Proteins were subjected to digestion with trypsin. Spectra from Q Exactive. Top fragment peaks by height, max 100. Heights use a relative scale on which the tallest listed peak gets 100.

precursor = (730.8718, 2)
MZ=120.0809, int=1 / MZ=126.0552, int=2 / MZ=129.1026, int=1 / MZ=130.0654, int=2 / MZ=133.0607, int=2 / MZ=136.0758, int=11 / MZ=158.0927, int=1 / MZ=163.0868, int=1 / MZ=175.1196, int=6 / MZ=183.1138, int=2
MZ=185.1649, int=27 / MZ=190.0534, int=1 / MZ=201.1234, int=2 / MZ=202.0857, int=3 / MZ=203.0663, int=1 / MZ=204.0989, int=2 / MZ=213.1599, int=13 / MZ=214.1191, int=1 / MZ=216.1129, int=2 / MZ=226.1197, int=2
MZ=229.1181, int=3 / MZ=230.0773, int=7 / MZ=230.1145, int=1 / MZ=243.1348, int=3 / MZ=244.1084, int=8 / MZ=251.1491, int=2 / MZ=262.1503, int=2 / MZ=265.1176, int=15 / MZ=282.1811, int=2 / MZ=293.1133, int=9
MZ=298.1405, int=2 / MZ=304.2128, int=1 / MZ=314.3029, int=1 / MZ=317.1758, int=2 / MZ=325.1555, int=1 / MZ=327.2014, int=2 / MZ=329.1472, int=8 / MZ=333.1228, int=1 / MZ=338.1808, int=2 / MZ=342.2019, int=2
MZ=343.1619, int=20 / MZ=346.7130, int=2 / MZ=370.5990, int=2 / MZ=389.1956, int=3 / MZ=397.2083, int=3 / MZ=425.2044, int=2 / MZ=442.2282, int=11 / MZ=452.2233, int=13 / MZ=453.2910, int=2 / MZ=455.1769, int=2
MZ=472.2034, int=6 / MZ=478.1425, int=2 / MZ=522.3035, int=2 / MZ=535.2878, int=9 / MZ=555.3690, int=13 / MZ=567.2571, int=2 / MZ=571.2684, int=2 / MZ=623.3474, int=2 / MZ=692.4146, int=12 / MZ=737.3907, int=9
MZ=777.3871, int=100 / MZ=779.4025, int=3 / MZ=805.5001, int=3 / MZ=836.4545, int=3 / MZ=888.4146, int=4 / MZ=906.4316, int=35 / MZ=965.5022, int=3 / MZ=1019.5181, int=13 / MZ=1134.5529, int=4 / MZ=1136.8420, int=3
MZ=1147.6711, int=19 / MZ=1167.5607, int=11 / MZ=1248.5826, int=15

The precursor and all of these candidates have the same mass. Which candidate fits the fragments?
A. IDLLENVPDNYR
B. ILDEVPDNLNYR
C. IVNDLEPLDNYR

Option C.

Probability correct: 99%
Peaks accounted for:
777.3871 → y6+
906.4316 → y7+
185.1649 → a2+
343.1619 → NDL internal
1248.5826 → y10+
452.2233 → y3+
213.1599 → b2+
1019.5181 → y8+
442.2282 → b4+
136.0758 → immonium Y
329.1472 → VND internal
230.0773 → ND internal
472.2034 → NDLE internal
175.1196 → y1+
1134.5529 → y9+
888.4146 → y7-H2O+
229.1181 → DL internal
243.1348 → LE internal
389.1956 → y6++
567.2571 → y4+
425.2044 → b4-NH3+
338.1808 → y2+
327.2014 → b3+
201.1234 → DL-CO internal
214.1191 → VN internal
158.0927 → y1-NH3+
Probably mixed in: YESDEVNTFLSR (2+), giving y2+ 262.1503, b2+ 293.1133, y4+ 522.3035, y5+ 623.3474, y6+ 737.3907, y8+ 965.5022, y10+ 1167.5607